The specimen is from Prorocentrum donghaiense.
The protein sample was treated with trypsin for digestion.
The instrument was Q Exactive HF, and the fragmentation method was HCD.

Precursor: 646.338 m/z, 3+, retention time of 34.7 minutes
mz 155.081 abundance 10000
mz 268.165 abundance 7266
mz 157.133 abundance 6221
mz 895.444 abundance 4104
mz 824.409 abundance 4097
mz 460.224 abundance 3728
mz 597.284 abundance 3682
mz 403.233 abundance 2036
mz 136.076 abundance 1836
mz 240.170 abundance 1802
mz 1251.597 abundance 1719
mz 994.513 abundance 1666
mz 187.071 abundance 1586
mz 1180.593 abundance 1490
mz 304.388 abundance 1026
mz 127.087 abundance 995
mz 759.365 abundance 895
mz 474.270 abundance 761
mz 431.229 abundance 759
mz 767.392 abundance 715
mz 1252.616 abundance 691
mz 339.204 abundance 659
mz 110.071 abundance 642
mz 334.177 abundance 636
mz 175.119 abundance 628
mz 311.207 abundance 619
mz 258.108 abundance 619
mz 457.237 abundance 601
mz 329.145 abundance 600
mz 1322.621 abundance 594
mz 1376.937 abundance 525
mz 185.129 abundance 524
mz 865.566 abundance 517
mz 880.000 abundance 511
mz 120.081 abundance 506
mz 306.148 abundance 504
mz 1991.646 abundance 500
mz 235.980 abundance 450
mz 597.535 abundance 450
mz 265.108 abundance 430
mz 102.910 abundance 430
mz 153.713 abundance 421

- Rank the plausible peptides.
  AIPGLYAAGEVAGGIHGNNR
Probability: 0.99

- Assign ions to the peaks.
  155.081 (internal-PG), 268.165 (internal-IPG), 157.133 (a2), 895.444 (y9), 824.409 (y8), 460.224 (y4), 597.284 (y5), 136.076 (immonium Y), 1251.597 (y13), 994.513 (y10), 187.071 (internal-GE), 1180.593 (y12), 127.087 (internal-PG-CO), 431.229 (internal-PGLY), 767.392 (y7), 339.204 (b4), 110.071 (immonium H), 334.177 (internal-GLY), 175.119 (y1), 311.207 (a4), 258.108 (internal-AGE), 329.145 (internal-AAGE), 185.129 (b2)

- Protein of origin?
  FAD-dependent oxidoreductase 2 FAD-binding domain-containing protein (PCOR1329_LOCUS82335, A0ABN9Y4N9, Prorocentrum cordatum), residues 625 to 644; the same sequence is also encoded elsewhere (other genes: 2).

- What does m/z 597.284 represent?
  At m/z 597.284 the ion is y5, which denotes the last 5 residues (HGNNR), charge 1+.

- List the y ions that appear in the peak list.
  y1, y4, y5, y7, y8, y9, y10, y12 and y13.